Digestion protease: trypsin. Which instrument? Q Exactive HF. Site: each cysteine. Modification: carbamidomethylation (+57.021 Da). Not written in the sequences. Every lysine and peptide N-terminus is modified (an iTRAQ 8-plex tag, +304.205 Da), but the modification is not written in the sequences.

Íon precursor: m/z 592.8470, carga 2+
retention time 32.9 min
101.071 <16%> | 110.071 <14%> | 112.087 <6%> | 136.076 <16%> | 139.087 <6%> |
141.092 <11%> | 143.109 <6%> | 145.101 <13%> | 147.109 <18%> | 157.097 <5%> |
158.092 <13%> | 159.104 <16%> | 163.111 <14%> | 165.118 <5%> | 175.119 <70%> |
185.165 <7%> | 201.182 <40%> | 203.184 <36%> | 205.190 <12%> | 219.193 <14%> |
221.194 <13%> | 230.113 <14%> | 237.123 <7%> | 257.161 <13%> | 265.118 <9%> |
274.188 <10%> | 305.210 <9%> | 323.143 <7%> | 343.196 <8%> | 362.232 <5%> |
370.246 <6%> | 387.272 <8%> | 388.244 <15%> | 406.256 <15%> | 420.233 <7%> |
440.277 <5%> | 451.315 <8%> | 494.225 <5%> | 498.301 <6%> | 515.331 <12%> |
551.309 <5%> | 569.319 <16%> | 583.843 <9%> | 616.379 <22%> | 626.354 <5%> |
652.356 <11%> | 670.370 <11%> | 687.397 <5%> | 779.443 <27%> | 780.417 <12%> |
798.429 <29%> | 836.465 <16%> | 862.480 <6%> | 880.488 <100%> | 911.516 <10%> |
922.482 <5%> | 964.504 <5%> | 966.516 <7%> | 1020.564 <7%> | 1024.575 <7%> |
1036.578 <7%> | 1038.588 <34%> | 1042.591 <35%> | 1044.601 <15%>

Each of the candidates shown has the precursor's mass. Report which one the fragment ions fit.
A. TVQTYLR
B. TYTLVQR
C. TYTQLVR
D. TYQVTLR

Select C (TYTQLVR).

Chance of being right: 99%
Annotated peaks:
ion	m/z
y(1)	175.119
y(2)	274.188
y(3)	387.272
y(4)	515.331
y(5)	616.379
y(6)	779.443
b(1)	406.256
b(2)	569.319
b(3)	670.370
b(4)	798.429
b(5)	911.516
y(1)-NH3	158.092
y(2)-NH3	257.161
y(3)-NH3	370.246
y(4)-NH3	498.301
b(2)-H2O	551.309
b(3)-H2O	652.356
b(4)-H2O	780.417
precursor-H2O(2+)	583.843
internal TQL	343.196
imm. Q	101.071
imm. R-NH3	112.087
imm. Y	136.076
whole tag	305.210